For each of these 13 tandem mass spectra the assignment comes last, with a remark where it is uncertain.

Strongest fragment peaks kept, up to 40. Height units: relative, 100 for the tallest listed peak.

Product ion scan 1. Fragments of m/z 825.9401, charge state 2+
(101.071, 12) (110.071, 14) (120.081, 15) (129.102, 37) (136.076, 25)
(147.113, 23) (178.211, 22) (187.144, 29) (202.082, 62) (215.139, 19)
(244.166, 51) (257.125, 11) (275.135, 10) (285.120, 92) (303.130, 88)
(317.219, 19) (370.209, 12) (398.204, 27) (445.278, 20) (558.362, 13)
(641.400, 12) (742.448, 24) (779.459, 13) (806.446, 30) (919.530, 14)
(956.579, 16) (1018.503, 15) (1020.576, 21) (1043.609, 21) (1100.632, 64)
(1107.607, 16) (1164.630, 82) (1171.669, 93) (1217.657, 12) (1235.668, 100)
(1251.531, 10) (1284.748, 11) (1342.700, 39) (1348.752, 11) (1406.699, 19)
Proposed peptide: SNTIAGSTLTM(+15.99)IQGLK
Posterior probability: 0.99
Other contenders: none in contention
What each peak is:
101.071 immonium Q
129.102 y1-H2O
147.113 y1
187.144 internal-TI-CO
202.082 b2
215.139 internal-TI
275.135 a3
285.120 b3-H2O
303.130 b3
317.219 y3
398.204 b4-H2O
445.278 y4
558.362 y5
641.400 y6-CH4SO
742.448 y7-CH4SO
806.446 y7
919.530 y8
956.579 y9-CH4SO
1020.576 y9
1043.609 y10-CH4SO
1100.632 y11-CH4SO
1107.607 y10
1164.630 y11
1171.669 y12-CH4SO
1217.657 y12-H2O
1235.668 y12
1284.748 y13-CH4SO
1348.752 y13

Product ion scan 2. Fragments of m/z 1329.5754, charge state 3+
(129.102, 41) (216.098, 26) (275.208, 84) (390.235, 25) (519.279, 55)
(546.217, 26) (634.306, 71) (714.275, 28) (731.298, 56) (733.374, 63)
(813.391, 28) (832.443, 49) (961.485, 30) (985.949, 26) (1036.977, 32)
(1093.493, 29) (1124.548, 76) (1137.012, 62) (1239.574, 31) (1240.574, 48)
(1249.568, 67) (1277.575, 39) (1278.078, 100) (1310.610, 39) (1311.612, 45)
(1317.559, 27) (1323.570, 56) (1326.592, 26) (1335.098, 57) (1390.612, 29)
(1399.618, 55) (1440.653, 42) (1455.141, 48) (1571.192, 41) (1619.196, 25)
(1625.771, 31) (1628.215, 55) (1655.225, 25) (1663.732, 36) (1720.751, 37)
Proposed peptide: DSSQQNANSQQENGPQSN(+0.98)TSEEGKEADYEVVDEDKK selected as M+1
Posterior probability: 0.85
Other contenders: DSSQQNANSQQEN(+0.98)GPQSNTSEEGKEADYEVVDEDKK selected as M+1, 0.10
The doubt is over which residue is modified.
What each peak is, taking the likeliest candidate:
129.102 y1-H2O
216.098 internal-SQ
275.208 y2
390.235 y3
519.279 y4
546.217 b5
634.306 y5
714.275 b7-NH3
731.298 b7
733.374 y6
832.443 y7
961.485 y8
1093.493 y19(2+)
1124.548 y9
1137.012 y20(2+)
1239.574 y10
1240.574 y10 M+1
1249.568 y22(2+)
1278.078 y23(2+)
1310.610 y11
1311.612 y11 M+1
1323.570 precursor-NH3(3+)
1326.592 y24-NH3(2+)
1335.098 y24(2+)
1390.612 y25-H2O(2+)
1399.618 y25(2+)
1455.141 y26-NH3(2+)
1571.192 y28(2+)
1619.196 y29-H2O(2+)
1628.215 y29(2+)
1655.225 y30-NH3(2+)
1663.732 y30(2+)
1720.751 y31(2+)

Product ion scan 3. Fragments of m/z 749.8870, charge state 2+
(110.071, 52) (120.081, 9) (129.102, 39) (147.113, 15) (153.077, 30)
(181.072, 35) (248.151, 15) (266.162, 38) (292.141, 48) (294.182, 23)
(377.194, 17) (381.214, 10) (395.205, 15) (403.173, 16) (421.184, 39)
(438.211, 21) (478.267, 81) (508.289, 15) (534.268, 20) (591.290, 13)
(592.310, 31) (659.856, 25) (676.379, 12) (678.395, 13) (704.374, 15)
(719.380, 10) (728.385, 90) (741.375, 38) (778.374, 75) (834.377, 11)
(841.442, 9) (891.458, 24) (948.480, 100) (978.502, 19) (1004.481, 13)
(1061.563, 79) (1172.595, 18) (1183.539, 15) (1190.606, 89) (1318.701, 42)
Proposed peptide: (+42.01)-HKELGIGENPSFK selected as M+1
Posterior probability: 0.90
Other contenders: none in contention
What each peak is:
110.071 immonium H
120.081 immonium F
129.102 y1-H2O
147.113 y1
294.182 y2
381.214 y3
478.267 y4
592.310 y5
659.856 y12(2+)
778.374 y7
891.458 y8
948.480 y9
1061.563 y10
1172.595 y11-H2O
1190.606 y11
1318.701 y12

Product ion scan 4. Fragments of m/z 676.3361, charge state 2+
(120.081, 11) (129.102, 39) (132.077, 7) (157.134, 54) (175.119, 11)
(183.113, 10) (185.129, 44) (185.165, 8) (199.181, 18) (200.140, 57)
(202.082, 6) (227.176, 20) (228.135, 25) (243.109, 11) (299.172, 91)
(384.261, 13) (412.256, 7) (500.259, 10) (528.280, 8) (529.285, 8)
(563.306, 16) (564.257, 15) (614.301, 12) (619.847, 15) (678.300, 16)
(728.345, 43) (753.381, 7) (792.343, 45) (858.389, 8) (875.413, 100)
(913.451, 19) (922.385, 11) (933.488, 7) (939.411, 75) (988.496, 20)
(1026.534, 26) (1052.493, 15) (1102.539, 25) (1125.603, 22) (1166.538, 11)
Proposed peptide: AINIFNNGNM(+15.99)AR selected as M+1
Posterior probability: 0.99
Other contenders: none in contention
What each peak is:
120.081 immonium F
157.134 a2
175.119 y1
185.129 b2
200.140 internal-IN-CO
228.135 internal-IN
299.172 b3
384.261 a4
412.256 b4
500.259 y5-CH4SO
564.257 y5
614.301 y6-CH4SO
678.300 y6
728.345 y7-CH4SO
792.343 y7
875.413 y8-CH4SO
922.385 y8-NH3
939.411 y8
988.496 y9-CH4SO
1052.493 y9
1102.539 y10-CH4SO
1166.538 y10

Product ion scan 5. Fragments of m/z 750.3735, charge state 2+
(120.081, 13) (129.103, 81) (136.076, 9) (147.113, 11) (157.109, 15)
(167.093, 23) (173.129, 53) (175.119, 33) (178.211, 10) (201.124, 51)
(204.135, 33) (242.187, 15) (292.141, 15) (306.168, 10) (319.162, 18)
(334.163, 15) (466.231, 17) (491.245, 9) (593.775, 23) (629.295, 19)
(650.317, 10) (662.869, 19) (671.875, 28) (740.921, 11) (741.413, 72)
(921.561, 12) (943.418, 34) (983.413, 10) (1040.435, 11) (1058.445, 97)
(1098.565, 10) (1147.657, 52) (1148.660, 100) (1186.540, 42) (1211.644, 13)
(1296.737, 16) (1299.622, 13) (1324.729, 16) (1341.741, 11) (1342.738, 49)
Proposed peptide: SIIKN(+0.98)GQEYFDGK
Posterior probability: 0.99
Other contenders: none in contention
What each peak is:
120.081 immonium F
129.103 y1-H2O
136.076 immonium Y
147.113 y1
173.129 a2
201.124 b2
204.135 y2
242.187 internal-IK
319.162 y3
466.231 y4
593.775 y10(2+)
629.295 y5
650.317 y11(2+)
943.418 y8
1040.435 y9-H2O
1058.445 y9
1186.540 y10
1299.622 y11

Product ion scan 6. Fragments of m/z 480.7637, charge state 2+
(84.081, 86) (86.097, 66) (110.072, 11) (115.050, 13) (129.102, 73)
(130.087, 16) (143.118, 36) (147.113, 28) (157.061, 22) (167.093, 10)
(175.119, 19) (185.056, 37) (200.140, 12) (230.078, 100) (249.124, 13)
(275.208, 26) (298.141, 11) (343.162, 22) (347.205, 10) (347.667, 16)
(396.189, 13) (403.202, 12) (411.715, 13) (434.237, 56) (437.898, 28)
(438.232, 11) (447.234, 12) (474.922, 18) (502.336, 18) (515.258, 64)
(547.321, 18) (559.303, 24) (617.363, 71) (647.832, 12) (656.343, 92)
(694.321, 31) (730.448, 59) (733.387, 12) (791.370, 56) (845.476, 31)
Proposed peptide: NN(+0.98)IDNIKK selected as M+1
Posterior probability: 0.85
Other contenders: N(+0.98)NIDNIKK selected as M+1, 0.15
The doubt is over which residue is modified.
What each peak is, taking the likeliest candidate:
84.081 immonium K-NH3
86.097 immonium L/I
129.102 y1-H2O
130.087 y1-NH3
147.113 y1
230.078 b2
275.208 y2
343.162 b3
502.336 y4
617.363 y5
730.448 y6
845.476 y7

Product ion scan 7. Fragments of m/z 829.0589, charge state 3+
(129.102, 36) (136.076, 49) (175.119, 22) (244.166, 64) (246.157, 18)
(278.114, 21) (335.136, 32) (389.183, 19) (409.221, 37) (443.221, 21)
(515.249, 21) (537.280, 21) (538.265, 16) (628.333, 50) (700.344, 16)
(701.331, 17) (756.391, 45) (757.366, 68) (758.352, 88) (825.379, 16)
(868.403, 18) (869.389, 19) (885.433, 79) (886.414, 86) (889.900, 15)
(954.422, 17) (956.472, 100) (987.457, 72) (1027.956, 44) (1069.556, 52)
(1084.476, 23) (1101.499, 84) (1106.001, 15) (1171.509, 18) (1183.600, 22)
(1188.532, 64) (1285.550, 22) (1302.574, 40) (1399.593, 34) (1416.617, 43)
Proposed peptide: KAEDALQEALNNSNTQGYQ(+0.98)YAR
Posterior probability: 0.70
Other contenders: KAEDALQEALNNSNTQ(+0.98)GYQYAR, 0.25
The doubt is over which residue is modified.
What each peak is, taking the likeliest candidate:
136.076 immonium Y
175.119 y1
246.157 y2
409.221 y3
443.221 b8(2+)
515.249 b5
538.265 y4
628.333 b6
701.331 y5
756.391 b7
758.352 y6
868.403 b8-NH3
869.389 y7-NH3
885.433 b8
886.414 y7
956.472 b9
987.457 y8
1069.556 b10
1084.476 y9-NH3
1101.499 y9
1171.509 y10-NH3
1183.600 b11
1188.532 y10
1285.550 y11-NH3
1302.574 y11
1399.593 y12-NH3
1416.617 y12

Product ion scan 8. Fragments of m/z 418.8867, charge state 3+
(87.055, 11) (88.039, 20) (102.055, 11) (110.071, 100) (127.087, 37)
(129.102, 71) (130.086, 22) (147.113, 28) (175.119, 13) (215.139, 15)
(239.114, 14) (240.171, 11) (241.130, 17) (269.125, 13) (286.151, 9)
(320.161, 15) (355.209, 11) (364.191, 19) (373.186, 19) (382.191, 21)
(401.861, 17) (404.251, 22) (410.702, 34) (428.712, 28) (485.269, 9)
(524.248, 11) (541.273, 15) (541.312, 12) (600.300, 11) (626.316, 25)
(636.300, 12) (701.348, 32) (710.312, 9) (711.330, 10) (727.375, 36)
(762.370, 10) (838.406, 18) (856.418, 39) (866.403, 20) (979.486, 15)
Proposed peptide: (+42.01)-NKIEGEHGSLK selected as M+1
Posterior probability: 0.65
Other contenders: (+42.01)-N(+0.98)KIEGEHGSLK, 0.25
A deamidated peptide is hard to tell from a heavier isotope of the unmodified one.
What each peak is, taking the likeliest candidate:
87.055 immonium N
102.055 immonium E
110.071 immonium H
129.102 y1-H2O
130.086 y1-NH3
147.113 y1
364.191 y7(2+)
404.251 y4
428.712 y8(2+)
541.312 y5
727.375 y7
838.406 y8-H2O
856.418 y8

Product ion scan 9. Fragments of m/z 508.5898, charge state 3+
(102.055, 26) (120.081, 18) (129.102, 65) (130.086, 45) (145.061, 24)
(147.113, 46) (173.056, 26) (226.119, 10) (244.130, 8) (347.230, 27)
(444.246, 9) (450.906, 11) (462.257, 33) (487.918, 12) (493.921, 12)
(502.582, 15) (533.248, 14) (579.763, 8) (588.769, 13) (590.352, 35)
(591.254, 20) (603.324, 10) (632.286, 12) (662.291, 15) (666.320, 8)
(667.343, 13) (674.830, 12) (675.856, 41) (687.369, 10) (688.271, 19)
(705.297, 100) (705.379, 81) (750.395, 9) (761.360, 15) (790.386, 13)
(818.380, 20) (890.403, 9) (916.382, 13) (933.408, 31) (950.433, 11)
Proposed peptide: (+42.01)-EFRDN(+0.98)IDKDSLK selected as M+1
Posterior probability: 0.90
Other contenders: none in contention
What each peak is:
102.055 immonium E
120.081 immonium F
129.102 y1-H2O
130.086 y1-NH3
147.113 y1
244.130 internal-DK
347.230 y3
444.246 y4-H2O
462.257 y4
502.582 precursor-NH3(3+)
579.763 b9-H2O(2+)
588.769 b9(2+)
590.352 y5
632.286 b10(2+)
667.343 y11-H2O(2+)
687.369 y6-H2O
688.271 b5-NH3
705.297 b5
705.379 y6
790.386 a6
818.380 b6
916.382 b7-NH3
933.408 b7

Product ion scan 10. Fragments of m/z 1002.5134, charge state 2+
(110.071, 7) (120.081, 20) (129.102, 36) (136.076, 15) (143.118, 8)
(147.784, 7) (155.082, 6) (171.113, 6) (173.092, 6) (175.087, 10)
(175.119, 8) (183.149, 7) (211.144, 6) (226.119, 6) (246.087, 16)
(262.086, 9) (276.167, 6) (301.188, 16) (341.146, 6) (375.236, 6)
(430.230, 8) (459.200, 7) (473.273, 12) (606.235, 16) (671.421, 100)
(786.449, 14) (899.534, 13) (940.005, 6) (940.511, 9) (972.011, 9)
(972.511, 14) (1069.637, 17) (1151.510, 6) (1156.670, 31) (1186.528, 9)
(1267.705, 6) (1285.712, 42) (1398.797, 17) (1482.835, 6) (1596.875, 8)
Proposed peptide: (+42.01)-W(+15.99)VN(+0.98)M(+15.99)IESGIIDPAKVTR
Posterior probability: 0.95
Other contenders: (+42.01)-W(+15.99)VNM(+15.99)IESGIIDPAKVTR selected as M+1, 0.05
A deamidated peptide is hard to tell from a heavier isotope of the unmodified one.
What each peak is, taking the likeliest candidate:
143.118 internal-GI-CO
171.113 internal-GI
175.119 y1
276.167 y2
375.236 y3
671.421 y6
786.449 y7
899.534 y8
1069.637 y10
1156.670 y11
1267.705 y12-H2O
1285.712 y12
1398.797 y13
1596.875 y15-CH4SO

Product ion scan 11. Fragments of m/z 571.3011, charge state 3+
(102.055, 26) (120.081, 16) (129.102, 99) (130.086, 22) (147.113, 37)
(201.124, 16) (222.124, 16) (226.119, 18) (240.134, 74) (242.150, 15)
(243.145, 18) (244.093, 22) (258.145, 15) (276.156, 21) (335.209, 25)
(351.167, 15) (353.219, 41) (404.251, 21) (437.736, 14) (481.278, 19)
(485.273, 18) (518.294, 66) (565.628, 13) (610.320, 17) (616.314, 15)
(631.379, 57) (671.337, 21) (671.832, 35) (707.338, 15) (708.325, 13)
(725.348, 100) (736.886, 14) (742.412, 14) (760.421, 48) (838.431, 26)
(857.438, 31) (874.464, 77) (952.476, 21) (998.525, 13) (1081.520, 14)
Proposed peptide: (-18.01)-EKIQEDINEINKEK
Posterior probability: 0.99
Other contenders: none in contention
What each peak is:
102.055 immonium E
129.102 y1-H2O
130.086 y1-NH3
147.113 y1
222.124 b2-H2O
240.134 b2
242.150 internal-IQ
243.145 internal-NK
244.093 internal-NE
258.145 y2-H2O
276.156 y2
335.209 b3-H2O
353.219 b3
404.251 y3
437.736 y7(2+)
481.278 b4
485.273 y8-H2O(2+)
518.294 y4
565.628 precursor-NH3(3+)
610.320 b5
616.314 y10(2+)
631.379 y5
671.337 y11-H2O(2+)
671.832 y11-NH3(2+)
707.338 b6-H2O
708.325 b6-NH3
725.348 b6
736.886 y12(2+)
742.412 y6-H2O
760.421 y6
838.431 b7
857.438 y7-NH3
874.464 y7
952.476 b8
1081.520 b9

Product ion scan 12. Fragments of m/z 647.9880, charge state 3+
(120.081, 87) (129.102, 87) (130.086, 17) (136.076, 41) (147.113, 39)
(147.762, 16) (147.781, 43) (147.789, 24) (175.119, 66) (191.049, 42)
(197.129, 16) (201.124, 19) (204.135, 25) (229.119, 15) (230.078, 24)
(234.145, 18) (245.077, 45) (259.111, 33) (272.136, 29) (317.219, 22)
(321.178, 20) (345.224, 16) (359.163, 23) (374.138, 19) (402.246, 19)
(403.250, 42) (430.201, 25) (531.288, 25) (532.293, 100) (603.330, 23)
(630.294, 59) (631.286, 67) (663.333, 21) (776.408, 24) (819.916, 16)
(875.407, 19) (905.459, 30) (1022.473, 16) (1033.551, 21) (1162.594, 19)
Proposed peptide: (+42.01)-M(+15.99)ISFELEKEIDNLSSK selected as M+1
Posterior probability: 0.99
Other contenders: none in contention
What each peak is:
120.081 immonium F
129.102 y1-H2O
130.086 y1-NH3
147.113 y1
234.145 y2
321.178 y3
663.333 y6
819.916 y14(2+)
905.459 y8
1033.551 y9
1162.594 y10

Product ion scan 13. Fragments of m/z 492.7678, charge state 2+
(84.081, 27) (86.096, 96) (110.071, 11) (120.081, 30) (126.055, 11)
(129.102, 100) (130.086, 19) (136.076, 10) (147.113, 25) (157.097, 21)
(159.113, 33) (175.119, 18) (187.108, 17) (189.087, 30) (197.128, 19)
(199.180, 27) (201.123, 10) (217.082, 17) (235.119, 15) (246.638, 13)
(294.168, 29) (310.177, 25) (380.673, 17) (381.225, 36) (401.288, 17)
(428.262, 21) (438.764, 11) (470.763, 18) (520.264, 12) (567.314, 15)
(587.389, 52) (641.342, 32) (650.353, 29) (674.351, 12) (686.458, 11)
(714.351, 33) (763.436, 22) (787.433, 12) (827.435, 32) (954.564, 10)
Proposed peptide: (+42.01)-IIM(+15.99)KEYK selected as M+2
Posterior probability: 0.90
Other contenders: none in contention
What each peak is:
84.081 immonium K-NH3
86.096 immonium L/I
129.102 y1-H2O
130.086 y1-NH3
136.076 immonium Y
147.113 y1
310.177 y2
567.314 y4
650.353 y5-CH4SO
714.351 y5
763.436 y6-CH4SO
827.435 y6

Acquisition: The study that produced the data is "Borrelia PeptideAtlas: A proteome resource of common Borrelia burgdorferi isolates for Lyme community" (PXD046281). Organism(s): Borreliella burgdorferi.